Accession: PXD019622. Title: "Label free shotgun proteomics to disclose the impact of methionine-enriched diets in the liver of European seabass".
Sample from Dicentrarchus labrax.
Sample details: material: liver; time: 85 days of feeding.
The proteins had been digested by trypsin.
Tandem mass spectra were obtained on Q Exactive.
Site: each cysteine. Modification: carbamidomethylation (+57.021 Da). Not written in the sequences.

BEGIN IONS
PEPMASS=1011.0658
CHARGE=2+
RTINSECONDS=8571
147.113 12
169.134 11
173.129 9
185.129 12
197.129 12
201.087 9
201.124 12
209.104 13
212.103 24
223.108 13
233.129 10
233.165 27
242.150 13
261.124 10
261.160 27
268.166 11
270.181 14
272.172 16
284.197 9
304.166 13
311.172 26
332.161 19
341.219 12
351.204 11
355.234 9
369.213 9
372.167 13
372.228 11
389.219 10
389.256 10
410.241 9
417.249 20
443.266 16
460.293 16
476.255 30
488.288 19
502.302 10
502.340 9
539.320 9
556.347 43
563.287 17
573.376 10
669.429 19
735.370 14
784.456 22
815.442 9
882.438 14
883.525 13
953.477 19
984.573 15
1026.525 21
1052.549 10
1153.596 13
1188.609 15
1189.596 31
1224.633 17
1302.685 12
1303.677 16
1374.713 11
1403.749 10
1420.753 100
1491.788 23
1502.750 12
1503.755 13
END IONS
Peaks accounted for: 147.113 y1; 476.255 y4; 563.287 y5; 735.370 y7; 882.438 y8; 953.477 y9; 1052.549 y10; 1153.596 y11; 1224.633 y12; 1420.753 y14; 1491.788 y15; 261.160 b2; 417.249 b4; 233.165 a2; 389.256 a4; 242.150 internal-GLA; 268.166 internal-APV; 270.181 internal-VGL; 304.166 internal-FVG; 341.219 internal-VGLA; 369.213 internal-PVAT; 539.320 internal-PVATVA
Ranked matches:
1. LFVGLAPVATVAFTASPMTK, probability 99%
PTMs: none
Chemical formula: C95H153N21O25S
Calculated monoisotopic mass: 2020.1067 Da
Error: +5.1 ppm
Share of listed intensity explained: 42%
Bond coverage: 13 of 19
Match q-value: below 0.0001
Residues whose order the peaks leave open: L1-F2, V3-G4, P7-V8, T14-A15, P17-T19